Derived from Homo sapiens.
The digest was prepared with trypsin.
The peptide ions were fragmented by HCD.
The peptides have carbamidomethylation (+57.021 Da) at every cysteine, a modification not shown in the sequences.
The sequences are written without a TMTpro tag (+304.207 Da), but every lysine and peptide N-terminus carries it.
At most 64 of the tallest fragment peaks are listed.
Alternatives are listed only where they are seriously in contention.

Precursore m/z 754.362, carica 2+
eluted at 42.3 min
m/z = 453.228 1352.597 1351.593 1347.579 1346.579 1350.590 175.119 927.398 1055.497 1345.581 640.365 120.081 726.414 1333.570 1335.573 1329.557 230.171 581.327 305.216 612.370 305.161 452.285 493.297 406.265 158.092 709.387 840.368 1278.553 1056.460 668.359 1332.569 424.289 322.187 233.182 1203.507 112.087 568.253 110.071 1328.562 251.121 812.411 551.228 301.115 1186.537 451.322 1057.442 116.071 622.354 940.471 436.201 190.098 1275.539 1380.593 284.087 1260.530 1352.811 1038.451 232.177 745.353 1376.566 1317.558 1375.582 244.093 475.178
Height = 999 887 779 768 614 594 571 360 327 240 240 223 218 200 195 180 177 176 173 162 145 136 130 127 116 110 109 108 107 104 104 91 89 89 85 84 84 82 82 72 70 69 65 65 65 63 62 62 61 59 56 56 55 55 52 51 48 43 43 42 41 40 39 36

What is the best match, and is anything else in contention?
FESSGQDMFR
Reliability: high
Alternatives: none found

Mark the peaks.
175.119 → y1+
322.187 → y2+
453.228 → y3+
568.253 → y4+
840.368 → y7+
927.398 → y8+
452.285 → b1+
581.327 → b2+
668.359 → b3+
812.411 → b5+
940.471 → b6+
1055.497 → b7+
1186.537 → b8+
158.092 → y1-NH3+
305.161 → y2-NH3+
436.201 → y3-NH3+
551.228 → y4-NH3+
424.289 → a1+
640.365 → a3+
745.353 → precursor-H2O++
301.115 → GQD internal
112.087 → imm. R-NH3
120.081 → imm. F
305.216 → whole tag

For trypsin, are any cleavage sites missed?
No.